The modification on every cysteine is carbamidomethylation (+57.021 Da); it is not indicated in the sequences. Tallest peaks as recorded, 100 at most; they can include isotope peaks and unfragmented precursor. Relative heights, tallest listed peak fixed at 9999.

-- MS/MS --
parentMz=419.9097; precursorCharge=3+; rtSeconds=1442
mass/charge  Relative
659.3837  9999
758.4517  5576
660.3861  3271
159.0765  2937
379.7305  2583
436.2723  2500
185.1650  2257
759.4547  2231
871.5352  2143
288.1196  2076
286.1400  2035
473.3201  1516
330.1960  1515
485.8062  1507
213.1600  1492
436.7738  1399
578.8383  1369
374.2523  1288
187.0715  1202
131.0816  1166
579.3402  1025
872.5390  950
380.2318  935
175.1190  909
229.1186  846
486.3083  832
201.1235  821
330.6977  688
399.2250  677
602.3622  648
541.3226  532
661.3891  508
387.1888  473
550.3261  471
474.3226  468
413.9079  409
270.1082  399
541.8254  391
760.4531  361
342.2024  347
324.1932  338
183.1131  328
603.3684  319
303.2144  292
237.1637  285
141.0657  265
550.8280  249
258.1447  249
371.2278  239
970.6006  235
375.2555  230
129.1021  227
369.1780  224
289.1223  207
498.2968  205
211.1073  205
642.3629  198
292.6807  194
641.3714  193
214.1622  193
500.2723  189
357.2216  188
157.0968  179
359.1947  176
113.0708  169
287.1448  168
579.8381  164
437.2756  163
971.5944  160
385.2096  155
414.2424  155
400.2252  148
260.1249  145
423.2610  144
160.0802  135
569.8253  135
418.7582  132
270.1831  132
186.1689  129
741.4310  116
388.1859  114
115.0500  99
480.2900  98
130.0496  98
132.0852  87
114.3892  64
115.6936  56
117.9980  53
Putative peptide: TGEVLVGEVAKR, probability 0.99
Modifications: none | Chemical formula: C54H96N16O18 | Matched intensity: 97% | Observed mass: 1256.707 Da
Assigned peaks:
- 129.1021: int VG-CO
- 131.0816: a2+
- 132.0852: a2+ iso1
- 141.0657: b2-H2O+
- 157.0968: int VG
- 159.0765: b2+
- 160.0802: b2+ iso1
- 175.1190: y1+
- 185.1650: int VL-CO
- 186.1689: int VL-CO iso1
- 187.0715: int GE
- 201.1235: int EV-CO
- 211.1073: int EV-H2O
- 213.1600: int VL
- 214.1622: int VL iso1
- 229.1186: int EV
- 237.1637: y4++
- 260.1249: a3+
- 270.1082: b3-H2O+
- 270.1831: int LVG
- 286.1400: int GEV
- 287.1448: int GEV iso1
- 288.1196: b3+
- 289.1223: b3+ iso1
- 292.6807: y5-H2O++
- 303.2144: y2+
- 324.1932: int EVL-H2O
- 330.1960: y6++
- 330.6977: y6++ iso1
- 342.2024: int EVL
- 357.2216: y3-NH3+
- 359.1947: a4+
- 369.1780: b4-H2O+
- 374.2523: y3+
- 375.2555: y3+ iso1
- 379.7305: y7++
- 380.2318: y7++ iso1
- 385.2096: int VGEV
- 387.1888: b4+
- 399.2250: int GEVL
- 400.2252: int GEVL iso1
- 413.9079: precursor-H2O+++
- 414.2424: precursor-H2O+++ iso1
- 436.2723: y8++
- 436.7738: y8++ iso1
- 437.2756: y8++ iso2
- 473.3201: y4+
- 474.3226: y4+ iso1
- 485.8062: y9++
- 486.3083: y9++ iso1
- 500.2723: b5+
- 541.3226: y10-H2O++
- 541.8254: y10-H2O++ iso1
- 550.3261: y10++
- 550.8280: y10++ iso1
- 578.8383: y11++
- 579.3402: y11++ iso1
- 579.8381: y11++ iso2
- 602.3622: y5+
- 603.3684: y5+ iso1
- 641.3714: y6-H2O+
- 642.3629: y6-NH3+
- 659.3837: y6+
- 660.3861: y6+ iso1
- 661.3891: y6+ iso2
- 741.4310: y7-NH3+
- 758.4517: y7+
- 759.4547: y7+ iso1
- 760.4531: y7+ iso2
- 871.5352: y8+
- 872.5390: y8+ iso1
- 970.6006: y9+

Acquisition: The sample comes from Ferrimicrobium acidiphilum DSM 19497. Digestion of the proteins employed trypsin. Run on Orbitrap Fusion, fragmented with HCD.